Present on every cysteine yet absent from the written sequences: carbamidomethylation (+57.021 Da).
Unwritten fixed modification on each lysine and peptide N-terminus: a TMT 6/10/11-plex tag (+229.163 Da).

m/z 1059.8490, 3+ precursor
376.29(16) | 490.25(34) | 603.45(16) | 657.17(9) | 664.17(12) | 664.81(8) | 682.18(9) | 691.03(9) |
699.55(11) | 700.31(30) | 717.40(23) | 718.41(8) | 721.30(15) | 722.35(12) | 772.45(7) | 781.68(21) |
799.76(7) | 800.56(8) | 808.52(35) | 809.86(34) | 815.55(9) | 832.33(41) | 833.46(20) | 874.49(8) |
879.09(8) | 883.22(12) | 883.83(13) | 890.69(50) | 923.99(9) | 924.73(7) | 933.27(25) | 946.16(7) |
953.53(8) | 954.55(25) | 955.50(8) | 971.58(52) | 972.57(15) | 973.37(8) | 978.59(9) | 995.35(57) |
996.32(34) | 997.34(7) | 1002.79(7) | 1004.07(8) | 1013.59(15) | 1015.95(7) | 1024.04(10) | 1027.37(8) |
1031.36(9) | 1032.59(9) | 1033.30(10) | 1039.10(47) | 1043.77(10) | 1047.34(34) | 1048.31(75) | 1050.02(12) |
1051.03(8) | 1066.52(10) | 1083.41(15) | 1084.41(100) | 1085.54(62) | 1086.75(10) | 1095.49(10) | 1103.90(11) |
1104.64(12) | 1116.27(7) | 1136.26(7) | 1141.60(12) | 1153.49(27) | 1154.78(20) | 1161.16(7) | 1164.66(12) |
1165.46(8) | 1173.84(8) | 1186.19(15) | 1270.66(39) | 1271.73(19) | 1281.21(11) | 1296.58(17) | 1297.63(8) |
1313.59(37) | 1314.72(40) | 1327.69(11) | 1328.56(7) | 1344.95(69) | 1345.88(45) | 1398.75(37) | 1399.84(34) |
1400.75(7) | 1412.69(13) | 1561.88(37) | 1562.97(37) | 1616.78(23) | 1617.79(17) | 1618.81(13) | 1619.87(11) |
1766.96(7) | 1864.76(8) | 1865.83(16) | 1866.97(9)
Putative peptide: YTNLSYIGEGAYGM[+15.9949]VCSAYDNLNK
ID confidence: high, 99%
Also possible: none found
Modified residues: oxidation on M14
Molecular formula: C134[13C]8H215N31[15N]2O45S2
Share of listed intensity explained: 67%
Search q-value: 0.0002
Measured neutral mass: 3176.525 Da
Order not shown by the fragments: Y1-L4
Assigned peaks: y1 at 376.29, y2 at 490.25, y3 at 603.45, y4 at 717.40, y5 at 832.33, y6 at 995.35, y7 at 1066.52, y8 at 1153.49, y9 at 1313.59, y10 at 1412.69, y12 at 1616.78, y13^2+ at 890.69, y15^2+ at 954.55, y17^2+ at 1047.34, y18^2+ at 1103.90, b4 at 721.30, b5 at 808.52, b6 at 971.58, b7 at 1084.41, b8 at 1141.60, b9 at 1270.66, b10 at 1327.69, b11 at 1398.75, b12 at 1561.88, b12^2+ at 781.68, b13^2+ at 809.86, b14^2+ at 883.83, b15 at 1864.76, b15^2+ at 933.27, b19^2+ at 1173.84, b22^2+ at 1344.95, y9-NH3 at 1296.58, y12-H2O^2+ at 799.76, b6-H2O at 953.53, b12-H2O^2+ at 772.45, b14-H2O^2+ at 874.49, b15-H2O^2+ at 923.99, b16-H2O^2+ at 1004.07, b19-H2O^2+ at 1164.66, y4-NH3 or b11^2+ at 700.31, y4 13C at 718.41, y5 13C at 833.46, b6 13C at 972.57, y6 13C at 996.32, b7 13C at 1085.54, b9 13C at 1271.73, y9-NH3 13C at 1297.63, b10 13C at 1328.56, b11 13C at 1399.84, b12 13C at 1562.97, y12 13C at 1617.79

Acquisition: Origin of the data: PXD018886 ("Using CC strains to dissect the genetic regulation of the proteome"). Sample organism: Mus musculus. Conditions of this sample: material: liver; strain: Collaborative Cross inbred strains (mixed); mixed: 10 Collaborative Cross mice of both sexes plus pooled reference channel. Protease: trypsin. Spectra from Orbitrap Fusion Lumos, fragmentation method CID. Fragment tolerance: 0.5 m/z.